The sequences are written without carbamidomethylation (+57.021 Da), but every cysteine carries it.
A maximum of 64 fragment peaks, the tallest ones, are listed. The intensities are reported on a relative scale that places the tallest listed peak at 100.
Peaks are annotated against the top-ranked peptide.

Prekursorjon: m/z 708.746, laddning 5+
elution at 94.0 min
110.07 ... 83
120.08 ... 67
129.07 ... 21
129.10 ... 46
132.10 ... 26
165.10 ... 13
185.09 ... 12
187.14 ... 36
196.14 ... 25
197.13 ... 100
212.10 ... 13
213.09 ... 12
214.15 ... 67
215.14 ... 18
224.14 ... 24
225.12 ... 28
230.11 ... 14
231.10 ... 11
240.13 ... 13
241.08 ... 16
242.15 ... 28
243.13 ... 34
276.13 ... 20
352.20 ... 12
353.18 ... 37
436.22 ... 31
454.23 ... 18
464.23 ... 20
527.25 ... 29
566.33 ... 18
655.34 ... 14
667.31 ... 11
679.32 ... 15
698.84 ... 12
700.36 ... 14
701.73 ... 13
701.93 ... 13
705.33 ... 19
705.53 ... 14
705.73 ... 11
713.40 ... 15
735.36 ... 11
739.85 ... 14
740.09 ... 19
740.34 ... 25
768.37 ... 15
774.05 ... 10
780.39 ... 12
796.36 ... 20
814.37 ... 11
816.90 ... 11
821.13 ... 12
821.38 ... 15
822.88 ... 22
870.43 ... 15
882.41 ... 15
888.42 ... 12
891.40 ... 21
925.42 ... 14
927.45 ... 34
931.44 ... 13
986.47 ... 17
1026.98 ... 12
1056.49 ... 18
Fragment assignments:
ion	m/z
y1 +L	132.10
y4 +HEE	527.25
y5 +K	655.34
y7 +SQ	870.43
y8 +G	927.45
y8++	464.23
y9 +E	1056.49
y15++	891.40
y18++ +GTL	1026.98
b2 +QL	242.15
y2-H2O	243.13
b2-H2O	224.14
b2-NH3	225.12
b3-H2O	352.20
b3-NH3	353.18
b4-NH3	454.23
b5-H2O	566.33
b6-H2O	713.40
a2	214.15
int. TL-CO	187.14
int. TL-H2O	197.13
int. QT-H2O	212.10
int. TE-H2O	213.09
int. TL	215.14
int. QT	230.11
int. TE	231.10
int. FQ	276.13
Imm-H	110.07
Imm-F	120.08
Proposed peptides:
1. QLQTLFQEEKELGTLHTEETQEGSQKHEEL, strong, 90%
Chemical formula: C151H239N41O57 | Matched intensity: 60% | Bonds covered: 9 of 29 | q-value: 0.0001 | Protein: UDP-glucose:glycoprotein glucosyltransferase 1 (Uggt1, Q6P5E4) | Position in protein: 1522-1551 | Observed mass: 3538.694 Da | Order not shown by the fragments: Q1-L2, Q3-L12, G13-L15, H16-Q21, S24-Q25, H27-E29

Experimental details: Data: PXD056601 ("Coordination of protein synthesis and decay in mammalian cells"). Source species: Mus musculus. Peptides were generated by digestion with trypsin. Instrument: Orbitrap Exploris 480; fragmentation: HCD.